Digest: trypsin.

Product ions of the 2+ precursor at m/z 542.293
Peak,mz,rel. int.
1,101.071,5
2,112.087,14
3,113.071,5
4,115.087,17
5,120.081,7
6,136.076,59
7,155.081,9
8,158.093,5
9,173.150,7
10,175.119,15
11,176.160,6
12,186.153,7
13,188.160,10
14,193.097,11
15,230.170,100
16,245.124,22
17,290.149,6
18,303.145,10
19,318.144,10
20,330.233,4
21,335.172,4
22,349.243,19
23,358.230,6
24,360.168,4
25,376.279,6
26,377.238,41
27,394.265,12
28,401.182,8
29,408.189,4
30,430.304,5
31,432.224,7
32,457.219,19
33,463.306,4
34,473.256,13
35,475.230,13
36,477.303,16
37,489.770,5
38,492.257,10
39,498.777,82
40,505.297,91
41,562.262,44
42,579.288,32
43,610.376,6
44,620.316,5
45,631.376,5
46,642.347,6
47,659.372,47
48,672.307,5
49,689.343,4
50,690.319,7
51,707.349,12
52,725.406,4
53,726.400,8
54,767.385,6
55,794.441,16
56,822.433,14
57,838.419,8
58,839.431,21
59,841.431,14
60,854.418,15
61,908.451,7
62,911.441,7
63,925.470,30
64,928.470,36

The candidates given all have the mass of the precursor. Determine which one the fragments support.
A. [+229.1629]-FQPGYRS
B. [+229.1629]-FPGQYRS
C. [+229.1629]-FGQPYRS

A

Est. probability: 90%
What each peak is:
579.288 → y5
290.149 → y5^2+
707.349 → y6
377.238 → b1
505.297 → b2
659.372 → b4
822.433 → b5
489.770 → b6^2+
245.124 → y2-NH3
408.189 → y3-NH3
562.262 → y5-NH3
689.343 → y6-H2O
690.319 → y6-NH3
642.347 → b4-NH3
349.243 → a1
477.303 → a2
631.376 → a4
794.441 → a5
155.081 → int. PG
318.144 → int. PGY
101.071 → imm Q
112.087 → imm R-NH3
120.081 → imm F
136.076 → imm Y
230.170 → whole tag